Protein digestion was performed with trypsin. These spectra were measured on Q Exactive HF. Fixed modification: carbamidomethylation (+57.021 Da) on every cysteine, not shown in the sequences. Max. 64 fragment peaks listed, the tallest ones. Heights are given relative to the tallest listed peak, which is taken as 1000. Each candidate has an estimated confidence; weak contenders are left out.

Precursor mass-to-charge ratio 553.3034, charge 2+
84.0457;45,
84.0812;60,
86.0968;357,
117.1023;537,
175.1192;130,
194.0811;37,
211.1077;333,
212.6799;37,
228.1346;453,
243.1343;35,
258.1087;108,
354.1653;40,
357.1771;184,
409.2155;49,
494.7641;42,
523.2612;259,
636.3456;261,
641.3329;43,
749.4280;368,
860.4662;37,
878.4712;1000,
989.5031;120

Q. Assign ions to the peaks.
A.
| m/z | ion |
|---|---|
| 175.1192 | y(1) |
| 409.2155 | y(3) |
| 523.2612 | y(4) |
| 636.3456 | y(5) |
| 749.4280 | y(6) |
| 878.4712 | y(7) |
| 228.1346 | b(2) |
| 357.1771 | b(3) |
| 860.4662 | y(7)-H2O |
| 989.5031 | y(8)-NH3 |
| 494.7641 | y(8)-H2O 2+ |
| 211.1077 | b(2)-NH3 |
| 243.1343 | int(EL) |
| 258.1087 | int(QE) |
| 84.0457 | immonium E-H2O |
| 86.0968 | immonium L/I |

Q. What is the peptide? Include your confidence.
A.
- VQELINSFR (prob. 99%)